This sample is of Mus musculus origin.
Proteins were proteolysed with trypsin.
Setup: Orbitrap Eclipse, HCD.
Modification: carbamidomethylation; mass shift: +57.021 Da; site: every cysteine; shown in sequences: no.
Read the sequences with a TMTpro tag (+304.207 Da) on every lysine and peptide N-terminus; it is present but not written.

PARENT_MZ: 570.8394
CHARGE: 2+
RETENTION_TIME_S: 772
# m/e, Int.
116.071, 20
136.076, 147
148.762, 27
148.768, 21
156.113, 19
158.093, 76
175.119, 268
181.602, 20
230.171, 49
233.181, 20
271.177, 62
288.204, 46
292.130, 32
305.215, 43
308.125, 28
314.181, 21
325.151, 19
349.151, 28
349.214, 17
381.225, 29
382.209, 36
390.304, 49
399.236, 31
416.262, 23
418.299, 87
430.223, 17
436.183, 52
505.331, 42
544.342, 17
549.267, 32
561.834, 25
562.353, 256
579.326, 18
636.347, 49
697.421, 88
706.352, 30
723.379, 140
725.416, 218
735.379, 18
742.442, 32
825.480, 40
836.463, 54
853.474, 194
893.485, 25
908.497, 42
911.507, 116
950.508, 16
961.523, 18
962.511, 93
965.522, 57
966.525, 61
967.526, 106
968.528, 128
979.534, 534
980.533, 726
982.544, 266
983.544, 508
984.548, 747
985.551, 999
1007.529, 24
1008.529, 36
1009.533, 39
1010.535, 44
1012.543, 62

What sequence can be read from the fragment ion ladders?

The precursor ion (m/z 570.8394, charge 2+) has a neutral mass of 1139.664 Da.

The y series goes from the C-terminus, and its starting value is water plus a proton (19.018):
y1 175.119: +156.101 = R
y2 288.204: +113.085 = L/I
y3 416.262: +128.058 = Q
y4 579.326: +163.064 = Y
y5 636.347: +57.021 = G
y6 723.379: +87.032 = S
What is left from the last y ion to MH+: 417.29 = L/I with the terminal +304.21

The b-ion series, read from the N-terminus, with a start of 1.007 (one proton):
b1 418.299: +417.292 = L/I with the terminal +304.21
b2 505.331: +87.032 = S
b3 562.353: +57.022 = G
b4 725.416: +163.063 = Y
b5 853.474: +128.058 = Q
What is left from the last b ion to MH+ less water: 269.19 = a gap that could be L/I + R

Answer: the peptide is LSGYQLR, with calculated mass 1139.662 Da. These steps cannot tell L from I.

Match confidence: confident, 98%
Peak annotations: y1 = 175.119; y2 = 288.204; y3 = 416.262; y4 = 579.326; y5 = 636.347; y6 = 723.379; b1 = 418.299; b2 = 505.331; b3 = 562.353; b4 = 725.416; b5 = 853.474; y1-NH3 = 158.093; y2-NH3 = 271.177; y3-NH3 = 399.236; y6-NH3 = 706.352; b3-H2O = 544.342; a1 = 390.304; a4 = 697.421; a5 = 825.480; precursor-H2O(2+) = 561.834; int SGY = 308.125; int GYQ = 349.151; int SGYQ = 436.183; imm(Y) = 136.076; tag ion = 305.215